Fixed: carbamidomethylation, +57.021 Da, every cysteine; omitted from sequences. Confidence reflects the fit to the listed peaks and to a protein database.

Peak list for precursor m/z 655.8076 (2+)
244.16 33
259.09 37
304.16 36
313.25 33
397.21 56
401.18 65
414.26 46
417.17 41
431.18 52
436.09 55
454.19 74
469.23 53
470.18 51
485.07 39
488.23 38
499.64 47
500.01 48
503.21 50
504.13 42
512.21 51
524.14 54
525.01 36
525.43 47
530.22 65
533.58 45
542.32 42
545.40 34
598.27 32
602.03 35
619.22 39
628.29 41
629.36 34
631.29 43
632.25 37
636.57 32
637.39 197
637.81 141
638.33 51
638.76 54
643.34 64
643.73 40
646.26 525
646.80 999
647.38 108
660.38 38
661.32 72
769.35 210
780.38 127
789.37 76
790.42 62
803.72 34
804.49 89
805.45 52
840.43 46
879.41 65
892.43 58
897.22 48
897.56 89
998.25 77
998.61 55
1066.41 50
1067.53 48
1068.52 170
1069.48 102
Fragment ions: y3 +YMR = 469.23, y4 +E = 598.27, y6 +GN = 769.35, y7 +A = 840.43, y8 +G = 897.56, y9 +T = 998.61, b3 +QAL = 313.25, b4 +T = 414.26, b6 +GA = 542.32, y8-H2O = 879.41, b4-NH3 = 397.21, b5-NH3 = 454.19, b6-NH3 = 525.43, p-H2O++ = 646.80
Proposed sequence: QALTGAGNEYMR
Match confidence: very high
Formula: C54H87N17O19S
Error: -6.0 ppm
Backbone bonds with an ion: 6 of 11
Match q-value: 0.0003
Neutral mass: 1309.601 Da
Order not shown by the fragments: Q1-L3, G7-N8, Y10-R12

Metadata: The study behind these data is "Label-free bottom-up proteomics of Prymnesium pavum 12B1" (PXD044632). Taxon: Prymnesium parvum. Sample conditions: strain: 12B1; material: lyophilized cell pellet; extract: tryptic peptides (urea/SDS lysate). Protein digestion was performed with trypsin. Data were collected with CID fragmentation on Orbitrap Fusion. MS2 resolution: low (0.5 m/z tolerance).